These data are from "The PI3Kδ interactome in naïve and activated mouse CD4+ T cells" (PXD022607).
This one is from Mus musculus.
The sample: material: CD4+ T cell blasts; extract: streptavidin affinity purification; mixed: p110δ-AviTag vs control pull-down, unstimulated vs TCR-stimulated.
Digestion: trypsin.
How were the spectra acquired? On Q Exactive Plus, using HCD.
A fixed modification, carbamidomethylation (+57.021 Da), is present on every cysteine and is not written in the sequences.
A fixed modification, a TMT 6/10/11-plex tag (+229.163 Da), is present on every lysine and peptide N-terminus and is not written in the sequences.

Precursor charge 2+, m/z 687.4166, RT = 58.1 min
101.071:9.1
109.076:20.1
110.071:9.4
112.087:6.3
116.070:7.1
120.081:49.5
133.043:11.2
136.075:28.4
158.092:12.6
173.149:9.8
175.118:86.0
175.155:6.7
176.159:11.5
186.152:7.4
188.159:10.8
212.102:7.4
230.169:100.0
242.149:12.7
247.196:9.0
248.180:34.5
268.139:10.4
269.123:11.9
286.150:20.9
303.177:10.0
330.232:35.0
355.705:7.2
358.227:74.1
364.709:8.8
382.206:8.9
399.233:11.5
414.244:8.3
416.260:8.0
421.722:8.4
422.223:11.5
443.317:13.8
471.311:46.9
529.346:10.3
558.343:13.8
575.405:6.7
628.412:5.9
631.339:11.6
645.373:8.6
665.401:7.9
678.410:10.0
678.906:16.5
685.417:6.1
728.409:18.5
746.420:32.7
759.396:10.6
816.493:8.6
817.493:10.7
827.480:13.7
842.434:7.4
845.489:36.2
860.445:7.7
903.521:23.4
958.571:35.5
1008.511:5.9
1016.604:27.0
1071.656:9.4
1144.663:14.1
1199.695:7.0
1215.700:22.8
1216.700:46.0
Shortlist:
- QLSSTVLLQR (very high, 99%)
Mods: only the fixed ones | Formula: C57[13C]4H109N16[15N]O18 | Precursor mass error: -4.0 ppm | Share of listed intensity explained: 62% | Bonds covered: 9 of 9 | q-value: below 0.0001 | Protein match: E3 SUMO-protein ligase PIAS1 (Pias1, O88907) | Residues: 287-296 | Precursor neutral mass: 1372.819 Da
Peaks accounted for:
101.071:9.1 = Q immonium
109.076:20.1 = n/a
110.071:9.4 = n/a
112.087:6.3 = R-NH3 immonium
116.070:7.1 = n/a
120.081:49.5 = n/a
133.043:11.2 = n/a
136.075:28.4 = n/a
158.092:12.6 = y1-NH3
173.149:9.8 = n/a
175.118:86.0 = y1
175.155:6.7 = n/a
176.159:11.5 = n/a
186.152:7.4 = n/a
188.159:10.8 = n/a
212.102:7.4 = n/a
230.169:100.0 = intact tag
242.149:12.7 = internal-LQ
247.196:9.0 = n/a
248.180:34.5 = n/a
268.139:10.4 = n/a
269.123:11.9 = n/a
286.150:20.9 = y2-NH3
303.177:10.0 = y2
330.232:35.0 = a1
355.705:7.2 = n/a
358.227:74.1 = b1
364.709:8.8 = n/a
382.206:8.9 = n/a
399.233:11.5 = y3-NH3
414.244:8.3 = n/a
416.260:8.0 = y3
421.722:8.4 = n/a
422.223:11.5 = n/a
443.317:13.8 = a2
471.311:46.9 = b2
529.346:10.3 = y4
558.343:13.8 = b3
575.405:6.7 = n/a
628.412:5.9 = y5
631.339:11.6 = n/a
645.373:8.6 = b4
665.401:7.9 = n/a
678.410:10.0 = prec-H2O++
678.906:16.5 = prec-NH3++
685.417:6.1 = n/a
728.409:18.5 = b5-H2O
746.420:32.7 = b5
759.396:10.6 = n/a
816.493:8.6 = y7
817.493:10.7 = a6
827.480:13.7 = b6-H2O
842.434:7.4 = n/a
845.489:36.2 = b6
860.445:7.7 = n/a
903.521:23.4 = y8
958.571:35.5 = b7
1008.511:5.9 = n/a
1016.604:27.0 = y9
1071.656:9.4 = b8
1144.663:14.1 = n/a
1199.695:7.0 = n/a
1215.700:22.8 = n/a
1216.700:46.0 = n/a